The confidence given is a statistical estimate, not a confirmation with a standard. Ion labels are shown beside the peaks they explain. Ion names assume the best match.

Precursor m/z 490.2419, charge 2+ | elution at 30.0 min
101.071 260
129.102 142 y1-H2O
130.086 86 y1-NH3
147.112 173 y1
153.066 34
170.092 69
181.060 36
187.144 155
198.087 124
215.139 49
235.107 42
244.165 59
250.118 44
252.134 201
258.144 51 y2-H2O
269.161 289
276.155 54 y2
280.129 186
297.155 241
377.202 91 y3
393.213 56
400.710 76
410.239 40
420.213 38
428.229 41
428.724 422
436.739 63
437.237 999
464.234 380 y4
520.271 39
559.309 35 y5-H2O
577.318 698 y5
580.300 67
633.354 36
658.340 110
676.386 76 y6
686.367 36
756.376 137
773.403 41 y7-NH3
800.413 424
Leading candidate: (+42.01)-M(+15.99)NVISTEK (secure)
Mods: acetylation on the N-terminus and oxidation on M1
Molecular formula: C40H70N10O16S
Calculated monoisotopic mass: 978.4692 Da
Error: +0.1 ppm
Bonds covered: 6 of 7
Measured neutral mass: 978.469 Da

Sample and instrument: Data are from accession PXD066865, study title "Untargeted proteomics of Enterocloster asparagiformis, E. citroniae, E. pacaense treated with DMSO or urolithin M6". Sample details: material: cell lysate; treatment: vehicle (DMSO); time: 4 h. Enzyme: trypsin. Spectra from Orbitrap Fusion.